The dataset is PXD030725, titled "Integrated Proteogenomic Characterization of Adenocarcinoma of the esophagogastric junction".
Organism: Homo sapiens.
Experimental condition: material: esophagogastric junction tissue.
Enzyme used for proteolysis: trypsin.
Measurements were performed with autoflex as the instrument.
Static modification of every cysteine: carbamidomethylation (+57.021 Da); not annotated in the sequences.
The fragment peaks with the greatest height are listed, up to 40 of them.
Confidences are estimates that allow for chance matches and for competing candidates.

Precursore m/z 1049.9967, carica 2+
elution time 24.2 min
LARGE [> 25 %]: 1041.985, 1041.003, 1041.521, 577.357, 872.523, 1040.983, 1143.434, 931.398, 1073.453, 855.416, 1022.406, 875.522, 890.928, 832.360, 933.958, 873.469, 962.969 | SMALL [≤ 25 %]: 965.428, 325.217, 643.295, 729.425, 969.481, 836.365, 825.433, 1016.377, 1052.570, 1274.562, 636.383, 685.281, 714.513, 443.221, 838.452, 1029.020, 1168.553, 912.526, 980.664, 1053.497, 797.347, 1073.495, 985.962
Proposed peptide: KIEPELDGSAQVTSHDASTN
Match confidence: 65%
Precursor neutral mass: 2097.979 Da
What each peak is: 825.43 b7, 832.36 y8, 931.40 y9, 969.48 b9, 985.96 y19++, 1040.98 p-H2O++, 1274.56 y13